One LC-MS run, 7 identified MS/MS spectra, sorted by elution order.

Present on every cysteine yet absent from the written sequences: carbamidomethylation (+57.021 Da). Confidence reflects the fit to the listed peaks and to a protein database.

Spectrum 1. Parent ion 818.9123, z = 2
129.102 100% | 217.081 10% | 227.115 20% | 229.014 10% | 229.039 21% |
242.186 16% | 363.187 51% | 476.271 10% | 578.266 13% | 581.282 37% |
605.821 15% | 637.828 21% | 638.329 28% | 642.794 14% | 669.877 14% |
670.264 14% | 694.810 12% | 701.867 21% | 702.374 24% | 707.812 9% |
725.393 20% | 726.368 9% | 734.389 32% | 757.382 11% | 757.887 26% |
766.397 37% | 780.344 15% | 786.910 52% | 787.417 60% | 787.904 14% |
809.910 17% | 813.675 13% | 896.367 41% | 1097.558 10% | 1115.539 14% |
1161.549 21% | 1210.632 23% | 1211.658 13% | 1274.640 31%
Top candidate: KTVEM(ox)RDGEVIKES (confidence 0.90)
Calculated monoisotopic mass: 1635.8138 Da
Matched peaks:
787.417,parent-CH4SO 2+ isotope
786.910,parent-CH4SO 2+
363.187,y3
581.282,b10 2+
766.397,b13 2+
1274.640,b11
638.329,b11 2+ isotope
757.887,b13-NH3 2+
702.374,b12 2+ isotope
1161.549,b10
637.828,b11 2+
701.867,b12 2+
809.910,parent-H2O 2+
757.382,b13-H2O 2+
476.271,y4
217.081,y2-H2O
1097.558,b10-CH4SO

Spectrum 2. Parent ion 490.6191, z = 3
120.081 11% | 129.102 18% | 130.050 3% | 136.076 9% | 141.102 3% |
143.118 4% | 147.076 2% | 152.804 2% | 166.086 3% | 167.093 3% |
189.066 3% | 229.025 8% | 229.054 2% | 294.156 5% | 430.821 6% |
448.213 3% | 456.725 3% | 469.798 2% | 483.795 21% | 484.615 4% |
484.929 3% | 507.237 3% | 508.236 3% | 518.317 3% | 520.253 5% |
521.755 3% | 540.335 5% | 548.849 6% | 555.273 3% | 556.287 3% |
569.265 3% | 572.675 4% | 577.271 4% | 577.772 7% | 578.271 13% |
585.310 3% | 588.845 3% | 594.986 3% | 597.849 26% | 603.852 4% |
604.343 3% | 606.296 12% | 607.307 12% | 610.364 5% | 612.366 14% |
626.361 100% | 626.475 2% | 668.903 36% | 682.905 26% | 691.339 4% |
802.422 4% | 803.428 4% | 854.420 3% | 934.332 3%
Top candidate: KRVRSLPEIDGLS (confidence 0.90)
Calculated monoisotopic mass: 1468.8362 Da
Matched peaks:
626.361,b11 2+
682.905,b12 2+
597.849,b10 2+
483.795,b8 2+
540.335,b9 2+
484.615,parent-H2O 3+
588.845,b10-H2O 2+

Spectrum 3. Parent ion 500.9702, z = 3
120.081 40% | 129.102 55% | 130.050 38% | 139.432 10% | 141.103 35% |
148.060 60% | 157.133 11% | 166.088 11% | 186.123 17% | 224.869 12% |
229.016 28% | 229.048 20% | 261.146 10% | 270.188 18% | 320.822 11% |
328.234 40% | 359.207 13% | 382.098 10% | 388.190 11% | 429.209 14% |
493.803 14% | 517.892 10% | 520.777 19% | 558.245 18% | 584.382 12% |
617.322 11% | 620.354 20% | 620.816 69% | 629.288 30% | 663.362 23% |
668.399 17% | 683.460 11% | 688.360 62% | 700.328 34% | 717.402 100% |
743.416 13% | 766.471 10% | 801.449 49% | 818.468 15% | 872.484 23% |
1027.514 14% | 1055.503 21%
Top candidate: KLRSVVTPARVQF (confidence 0.90)
Calculated monoisotopic mass: 1499.8936 Da
Matched peaks:
717.402,y6
120.081,immonium F
620.354,y5
359.207,y6 2+
584.382,b5
166.088,y1
683.460,b6

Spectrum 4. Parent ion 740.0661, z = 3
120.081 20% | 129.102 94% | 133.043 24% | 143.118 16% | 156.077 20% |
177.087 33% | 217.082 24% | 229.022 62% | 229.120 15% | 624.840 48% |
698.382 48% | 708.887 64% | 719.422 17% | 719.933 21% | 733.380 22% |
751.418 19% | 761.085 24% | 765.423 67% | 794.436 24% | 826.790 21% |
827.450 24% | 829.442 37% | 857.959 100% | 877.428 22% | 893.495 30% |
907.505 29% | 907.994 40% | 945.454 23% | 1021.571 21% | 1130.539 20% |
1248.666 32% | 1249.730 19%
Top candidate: KRLEAELAAHEPAIQGVLDTG (confidence 0.90)
Calculated monoisotopic mass: 2217.1753 Da
Matched peaks:
857.959,b16 2+
765.423,b14 2+
708.887,b13 2+
624.840,b11 2+
829.442,b15 2+
177.087,y2
1248.666,b11
907.505,b17 2+
1021.571,b19 2+

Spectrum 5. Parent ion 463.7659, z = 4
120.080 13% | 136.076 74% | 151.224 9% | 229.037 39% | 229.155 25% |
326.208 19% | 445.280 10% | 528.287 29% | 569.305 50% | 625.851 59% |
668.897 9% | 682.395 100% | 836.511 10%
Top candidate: KQRDPRLNEILYPPL (confidence 0.90)
Calculated monoisotopic mass: 1851.0367 Da
Matched peaks:
682.395,b11 2+
136.076,immonium Y
625.851,b10 2+
569.305,b9 2+
528.287,b4
229.155,y2
326.208,y3
120.080,b2-H2O 2+

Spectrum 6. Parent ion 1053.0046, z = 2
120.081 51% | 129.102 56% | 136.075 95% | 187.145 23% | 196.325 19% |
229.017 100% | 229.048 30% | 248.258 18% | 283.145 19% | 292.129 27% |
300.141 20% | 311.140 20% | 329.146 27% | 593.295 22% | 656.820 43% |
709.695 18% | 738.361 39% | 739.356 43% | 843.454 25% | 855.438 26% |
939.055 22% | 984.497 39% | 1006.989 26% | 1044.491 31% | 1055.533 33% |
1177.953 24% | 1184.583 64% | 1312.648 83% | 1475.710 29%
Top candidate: KELQDQLEAEQYFSTLY (confidence 0.90)
Calculated monoisotopic mass: 2104.0001 Da
Matched peaks:
136.075,immonium Y
1312.648,b11
1184.583,b10
120.081,immonium F
656.820,b11 2+
984.497,b8
738.361,b12 2+
1055.533,b9
1044.491,parent-NH3 2+
1475.710,b12
292.129,internal QY
329.146,internal AEQ
311.140,internal YF
283.145,internal YF-CO

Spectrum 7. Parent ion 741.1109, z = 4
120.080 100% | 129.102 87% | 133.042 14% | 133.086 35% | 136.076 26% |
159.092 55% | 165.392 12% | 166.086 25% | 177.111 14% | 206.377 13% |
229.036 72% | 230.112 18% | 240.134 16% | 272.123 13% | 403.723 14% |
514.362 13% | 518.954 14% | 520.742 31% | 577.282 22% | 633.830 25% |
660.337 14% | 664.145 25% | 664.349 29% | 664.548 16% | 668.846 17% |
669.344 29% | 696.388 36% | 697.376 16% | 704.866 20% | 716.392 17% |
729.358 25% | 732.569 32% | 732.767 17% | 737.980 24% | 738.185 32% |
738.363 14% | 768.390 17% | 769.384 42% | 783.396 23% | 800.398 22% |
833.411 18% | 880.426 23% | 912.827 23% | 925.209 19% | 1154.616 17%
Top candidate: KHPDSTTLCLIAAEAGLSEEETQKWF (confidence 0.90)
Calculated monoisotopic mass: 2960.4226 Da
Matched peaks:
120.080,immonium F
159.092,immonium W
769.384,b14 2+
520.742,b9 2+
669.344,b12 2+
166.086,y1
633.830,b11 2+
577.282,b10 2+
704.866,b13 2+
833.411,b16 2+
660.337,b12-H2O 2+
133.042,immonium C(cam)
272.123,internal AAE

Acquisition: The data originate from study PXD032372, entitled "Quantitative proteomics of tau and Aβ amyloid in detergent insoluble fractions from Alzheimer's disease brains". The sample material stems from Homo sapiens. Sarkosyl-insoluble pellets from frontal cortex of Alzheimer's disease brains were analysed by quantitative proteomics to measure amyloid-beta and tau peptides and their modifications. All runs are from AD brains; there is no control group. Sample details: material: frontal cortex; clinical group: Alzheimer's disease. The enzyme used for digestion was Lys-N. Mass spectrometer Orbitrap Eclipse, fragmentation HCD.